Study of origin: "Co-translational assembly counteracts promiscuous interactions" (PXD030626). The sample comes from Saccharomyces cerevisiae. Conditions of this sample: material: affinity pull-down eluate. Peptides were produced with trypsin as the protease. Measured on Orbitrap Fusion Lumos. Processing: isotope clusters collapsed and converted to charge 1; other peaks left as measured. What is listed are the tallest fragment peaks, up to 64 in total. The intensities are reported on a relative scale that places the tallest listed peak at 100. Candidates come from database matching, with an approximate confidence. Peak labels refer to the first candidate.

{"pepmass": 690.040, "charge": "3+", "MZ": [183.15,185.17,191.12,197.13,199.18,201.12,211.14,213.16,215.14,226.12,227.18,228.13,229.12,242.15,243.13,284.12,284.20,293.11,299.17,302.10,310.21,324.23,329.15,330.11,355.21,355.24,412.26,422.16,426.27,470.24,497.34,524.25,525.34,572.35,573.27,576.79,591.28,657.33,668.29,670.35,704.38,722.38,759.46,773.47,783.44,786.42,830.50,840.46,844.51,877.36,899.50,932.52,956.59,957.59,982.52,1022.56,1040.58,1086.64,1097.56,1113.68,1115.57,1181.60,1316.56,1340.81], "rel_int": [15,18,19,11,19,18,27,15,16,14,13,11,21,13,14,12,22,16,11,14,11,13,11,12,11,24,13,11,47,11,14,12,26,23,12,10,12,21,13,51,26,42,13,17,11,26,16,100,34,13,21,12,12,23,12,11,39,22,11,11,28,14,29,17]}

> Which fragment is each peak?
355.21  y3
470.24  y4
670.35  y6
783.44  y7
840.46  y8
1040.58  y10
786.42  b7
899.50  b8
1115.57  b10
1022.56  y10-H2O
1097.56  b10-H2O
191.12  a2
284.20  internal LGI

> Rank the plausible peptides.
1. AFDKPLNLESLGISLDAHK | very high, 99%